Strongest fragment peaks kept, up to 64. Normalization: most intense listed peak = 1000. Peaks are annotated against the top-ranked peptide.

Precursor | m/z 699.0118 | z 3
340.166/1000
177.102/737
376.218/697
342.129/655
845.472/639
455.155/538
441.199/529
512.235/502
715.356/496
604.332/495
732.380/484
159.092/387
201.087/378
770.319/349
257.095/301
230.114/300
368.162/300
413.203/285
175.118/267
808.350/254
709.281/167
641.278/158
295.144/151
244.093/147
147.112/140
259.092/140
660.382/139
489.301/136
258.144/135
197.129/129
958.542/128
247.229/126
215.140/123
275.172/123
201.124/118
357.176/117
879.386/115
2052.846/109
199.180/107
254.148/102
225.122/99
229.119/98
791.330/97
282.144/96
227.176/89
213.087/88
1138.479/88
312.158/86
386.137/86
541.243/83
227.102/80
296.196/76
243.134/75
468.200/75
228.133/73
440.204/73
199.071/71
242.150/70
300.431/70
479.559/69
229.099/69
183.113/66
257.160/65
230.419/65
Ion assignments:
m/z 340.166: a2
m/z 177.102: a1
m/z 376.218: y3
m/z 342.129: int PED
m/z 845.472: y7
m/z 441.199: int PEDV
m/z 512.235: int PEDVA
m/z 715.356: y6-17
m/z 604.332: y5
m/z 732.380: y6
m/z 201.087: int AE
m/z 230.114: int TQ
m/z 368.162: b2
m/z 808.350: b6
m/z 709.281: b5
m/z 641.278: int PEDVAE
m/z 244.093: int QD
m/z 147.112: y1
m/z 259.092: int EE
m/z 489.301: y4
m/z 258.144: y2-17
m/z 197.129: int IT-18
m/z 215.140: int IT
m/z 275.172: y2
m/z 201.124: int DI-28
m/z 357.176: int IQD
m/z 879.386: b7
m/z 199.180: int LI-28
m/z 225.122: int EL-18
m/z 229.119: int DI
m/z 227.176: int LI
m/z 227.102: int PE
m/z 243.134: int EL
m/z 242.150: int IQ
m/z 257.160: y2-18
Call: [Carbamidomethyl]-FYPEDVAEELIQDITQK (65%)
Neutral mass: 2094.014 Da

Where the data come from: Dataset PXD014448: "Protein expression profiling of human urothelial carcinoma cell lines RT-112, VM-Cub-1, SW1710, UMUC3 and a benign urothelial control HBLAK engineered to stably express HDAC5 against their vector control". The sample was sourced from Homo sapiens. Conditions of this sample: strain: SW1710; material: cultured cells; genotype: HDAC5 overexpression (lentiviral); health: urothelial carcinoma; medium: DMEM GlutaMAX with 10% fetal calf serum. For digestion, trypsin was used. Mass spectrometer Q Exactive, fragmentation HCD.